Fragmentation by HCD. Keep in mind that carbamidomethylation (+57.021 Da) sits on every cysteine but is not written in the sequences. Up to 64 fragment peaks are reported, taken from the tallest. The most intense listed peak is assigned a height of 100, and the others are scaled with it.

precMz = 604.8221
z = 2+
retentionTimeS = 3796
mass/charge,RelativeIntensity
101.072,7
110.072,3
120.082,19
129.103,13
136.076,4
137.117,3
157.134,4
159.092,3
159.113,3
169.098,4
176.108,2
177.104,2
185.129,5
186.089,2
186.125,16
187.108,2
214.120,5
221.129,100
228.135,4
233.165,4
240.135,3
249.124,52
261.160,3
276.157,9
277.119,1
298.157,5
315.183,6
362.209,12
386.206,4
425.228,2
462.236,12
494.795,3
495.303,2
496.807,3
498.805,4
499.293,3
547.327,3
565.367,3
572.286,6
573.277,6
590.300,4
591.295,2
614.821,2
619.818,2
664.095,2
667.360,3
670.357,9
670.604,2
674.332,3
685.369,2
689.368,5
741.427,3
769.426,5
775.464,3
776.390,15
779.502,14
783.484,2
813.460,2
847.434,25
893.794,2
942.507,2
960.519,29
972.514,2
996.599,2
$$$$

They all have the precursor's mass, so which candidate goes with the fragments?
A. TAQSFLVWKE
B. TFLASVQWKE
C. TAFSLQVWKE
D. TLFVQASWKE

Candidate B.

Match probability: 99%
Fragment annotation:
276.157 → y2
462.236 → y3
590.300 → y4
689.368 → y5
776.390 → y6
847.434 → y7
960.519 → y8
249.124 → b2
362.209 → b3
572.286 → y4-H2O
942.507 → y8-H2O
221.129 → a2
157.134 → int(LA-CO)
159.113 → int(SV-CO)
169.098 → int(SV-H2O)
185.129 → int(LA)
187.108 → int(SV)
228.135 → int(VQ)
233.165 → int(FL-CO)
261.160 → int(FL)
315.183 → int(WK)
386.206 → int(ASVQ)
101.072 → imm(Q)
120.082 → imm(F)
159.092 → imm(W)